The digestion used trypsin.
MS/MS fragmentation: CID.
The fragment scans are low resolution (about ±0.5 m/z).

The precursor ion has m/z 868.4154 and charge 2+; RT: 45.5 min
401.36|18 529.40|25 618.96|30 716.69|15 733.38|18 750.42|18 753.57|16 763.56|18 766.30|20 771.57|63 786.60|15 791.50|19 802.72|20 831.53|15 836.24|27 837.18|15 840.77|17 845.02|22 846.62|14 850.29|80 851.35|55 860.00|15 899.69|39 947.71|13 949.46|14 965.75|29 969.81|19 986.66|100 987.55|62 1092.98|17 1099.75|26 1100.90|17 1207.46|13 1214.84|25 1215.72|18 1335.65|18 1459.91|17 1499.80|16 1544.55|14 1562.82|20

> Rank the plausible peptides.
1) YNDEDLSQNQQLLR (prob. 99%)

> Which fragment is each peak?
401.36 = y3, 529.40 = y4, 733.38 = b6-NH3, 750.42 = b6, 753.57 = y6-H2O, 771.57 = y6, 899.69 = y7, 986.66 = y8, 987.55 = y8+i, 1099.75 = y9, 1100.90 = y9+i, 1207.46 = b10, 1214.84 = y10, 1215.72 = y10+i, 1335.65 = b11

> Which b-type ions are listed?
b6, b10 and b11.

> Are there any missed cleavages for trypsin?
Missed cleavages: none.

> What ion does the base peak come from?
The peak at m/z 986.66 is assigned to y8, which represents the last 8 residues (SQNQQLLR), charge 1+.

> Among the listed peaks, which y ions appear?
y3, y4, y6, y7, y8, y9 and y10.